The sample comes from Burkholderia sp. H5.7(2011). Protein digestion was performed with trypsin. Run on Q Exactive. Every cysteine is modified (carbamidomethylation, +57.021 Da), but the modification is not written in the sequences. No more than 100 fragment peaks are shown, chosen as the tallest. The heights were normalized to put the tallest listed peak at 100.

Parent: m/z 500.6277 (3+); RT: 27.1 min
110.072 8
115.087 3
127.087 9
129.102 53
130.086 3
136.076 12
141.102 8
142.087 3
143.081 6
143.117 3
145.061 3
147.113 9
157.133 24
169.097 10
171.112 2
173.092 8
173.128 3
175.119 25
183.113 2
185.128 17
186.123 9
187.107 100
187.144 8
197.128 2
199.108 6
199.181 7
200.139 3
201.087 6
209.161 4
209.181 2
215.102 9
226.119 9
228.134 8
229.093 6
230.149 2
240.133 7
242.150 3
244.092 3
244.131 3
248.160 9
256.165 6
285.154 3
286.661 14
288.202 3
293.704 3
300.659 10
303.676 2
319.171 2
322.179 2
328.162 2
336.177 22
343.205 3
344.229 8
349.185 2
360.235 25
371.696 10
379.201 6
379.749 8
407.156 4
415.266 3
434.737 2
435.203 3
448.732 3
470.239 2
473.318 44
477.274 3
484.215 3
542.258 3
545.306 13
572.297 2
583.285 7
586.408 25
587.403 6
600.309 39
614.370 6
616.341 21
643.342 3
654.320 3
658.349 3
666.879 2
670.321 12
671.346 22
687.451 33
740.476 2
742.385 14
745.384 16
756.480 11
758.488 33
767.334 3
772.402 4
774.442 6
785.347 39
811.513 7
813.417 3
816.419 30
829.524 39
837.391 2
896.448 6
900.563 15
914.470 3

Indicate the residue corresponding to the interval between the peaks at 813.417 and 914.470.
The peaks are 101.053 apart, matching threonine (T) with residue mass 101.048.

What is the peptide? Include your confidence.
SGKGGNVAAATLIGKR, probability 0.99

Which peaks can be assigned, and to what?
- 473.318: y4
- 829.524: y8
- 600.309: b7
- 758.488: y7
- 687.451: y6
- 360.235: y3
- 175.119: y1
- 586.408: y5
- 336.177: b8^2+
- 671.346: b8
- 900.563: y9
- 742.385: b9
- 300.659: b7^2+
- 371.696: b9^2+
- 186.123: internal GK
- 226.119: internal AAT-18
- 173.092: internal AT
- 379.749: y7^2+
- 344.229: y6^2+
- 583.285: b7-17
- 811.513: y8-18
- 143.081: internal AA
- 229.093: internal GGN
- 914.470: b11
- 115.087: internal AA-28
- 415.266: y8^2+
- 484.215: b6-17
- 285.154: internal NVA
- 448.732: b11-18^2+
- 143.117: internal VA-28
- 293.704: y5^2+
- 654.320: b8-17
- 244.131: internal AAT
- 343.205: y3-17
- 242.150: internal VAA
- 145.061: b2
- 813.417: b10
- 171.112: internal VA
- 328.162: internal GGNV
- 740.476: y7-18
Likely also present: ALAEAGAEIR, charge 2, m/z 500.78; its peaks: b2 185.128, b3 256.165, y2 288.202, y5 545.306, y6 616.341, y7 745.384, y8 816.419